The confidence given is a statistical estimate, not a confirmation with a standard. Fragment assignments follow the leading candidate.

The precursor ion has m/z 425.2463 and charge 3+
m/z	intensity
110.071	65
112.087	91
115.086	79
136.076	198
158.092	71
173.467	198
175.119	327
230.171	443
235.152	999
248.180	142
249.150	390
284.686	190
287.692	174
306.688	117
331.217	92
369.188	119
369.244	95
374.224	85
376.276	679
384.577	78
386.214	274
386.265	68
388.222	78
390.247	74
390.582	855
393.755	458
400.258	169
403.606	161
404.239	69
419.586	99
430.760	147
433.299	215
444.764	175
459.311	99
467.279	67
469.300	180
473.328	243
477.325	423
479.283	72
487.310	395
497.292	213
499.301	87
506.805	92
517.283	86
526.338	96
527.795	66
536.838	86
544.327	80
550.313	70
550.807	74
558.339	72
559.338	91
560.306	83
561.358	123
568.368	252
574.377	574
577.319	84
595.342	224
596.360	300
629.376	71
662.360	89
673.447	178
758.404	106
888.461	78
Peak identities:
175.119 → y1
386.214 → y3
499.301 → y4
662.360 → y5
888.461 → y7
386.265 → b1
306.688 → b3 2+
388.222 → b4 2+
444.764 → b5 2+
550.313 → b7 2+
158.092 → y1-NH3
369.188 → y3-NH3
595.342 → b3-NH3
758.404 → b4-NH3
112.087 → immonium R-NH3
136.076 → immonium Y
230.171 → cleaved tag
Interpretation: [TMT6plex]-RPEYIPNR
Posterior probability: 99%
Precursor error: +2.3 ppm; Share of listed intensity explained: 21%; Bond coverage: 5 of 7; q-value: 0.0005; Taxon: Chlamydomonas reinhardtii; Precursor neutral mass: 1272.717 Da; Order not shown by the fragments: P2-E3, P6-N7

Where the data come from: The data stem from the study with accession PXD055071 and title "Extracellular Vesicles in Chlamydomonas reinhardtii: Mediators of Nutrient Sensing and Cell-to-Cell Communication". Species: Chlamydomonas reinhardtii. The study examines extracellular vesicles released by the green microalga Chlamydomonas reinhardtii at different growth stages and under nitrogen depletion. EV proteomes were compared across logarithmic growth, nitrogen depletion and plateau (stationary) stage cultures, each in triplicate. Conditions of this sample: material: extracellular vesicles from culture medium. Proteins were digested with trypsin. The spectra come from Orbitrap Fusion, and fragmentation was by HCD.